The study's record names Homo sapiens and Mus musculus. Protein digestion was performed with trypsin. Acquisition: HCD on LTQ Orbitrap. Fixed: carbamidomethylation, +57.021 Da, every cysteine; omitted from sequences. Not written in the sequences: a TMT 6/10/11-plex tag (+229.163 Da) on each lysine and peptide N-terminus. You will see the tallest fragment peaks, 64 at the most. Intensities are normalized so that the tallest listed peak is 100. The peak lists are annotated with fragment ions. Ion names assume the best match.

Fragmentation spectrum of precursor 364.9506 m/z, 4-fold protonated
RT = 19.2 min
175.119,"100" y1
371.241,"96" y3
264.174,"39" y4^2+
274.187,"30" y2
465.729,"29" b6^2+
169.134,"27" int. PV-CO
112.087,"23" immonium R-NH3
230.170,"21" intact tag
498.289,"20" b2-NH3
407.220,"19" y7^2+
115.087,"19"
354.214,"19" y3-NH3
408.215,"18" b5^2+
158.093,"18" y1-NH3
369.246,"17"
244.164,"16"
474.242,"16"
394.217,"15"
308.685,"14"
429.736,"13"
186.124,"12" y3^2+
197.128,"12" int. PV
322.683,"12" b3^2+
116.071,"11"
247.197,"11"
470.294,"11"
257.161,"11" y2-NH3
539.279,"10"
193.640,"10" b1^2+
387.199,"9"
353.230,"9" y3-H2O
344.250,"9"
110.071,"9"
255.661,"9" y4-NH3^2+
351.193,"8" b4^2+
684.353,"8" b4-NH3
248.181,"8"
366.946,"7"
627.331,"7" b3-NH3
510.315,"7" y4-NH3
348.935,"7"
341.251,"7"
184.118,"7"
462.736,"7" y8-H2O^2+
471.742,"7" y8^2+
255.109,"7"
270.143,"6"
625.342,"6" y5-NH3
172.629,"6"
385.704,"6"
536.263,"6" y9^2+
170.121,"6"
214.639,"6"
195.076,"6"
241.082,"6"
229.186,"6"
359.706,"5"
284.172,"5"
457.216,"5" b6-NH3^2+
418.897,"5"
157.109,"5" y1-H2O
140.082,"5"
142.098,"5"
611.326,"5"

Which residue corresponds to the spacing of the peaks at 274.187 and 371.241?
Gap: 97.054 | Match: proline (P) | Residue mass: 97.053

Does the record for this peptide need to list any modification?
No, there is none to report.

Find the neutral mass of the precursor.
Neutral mass: 1455.773 Da; formula: (m/z − 1.00728) × 4.

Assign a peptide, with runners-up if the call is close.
{"REEGNDRPVR": "near certain"}

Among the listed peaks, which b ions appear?
b1, b3, b4, b5 and b6.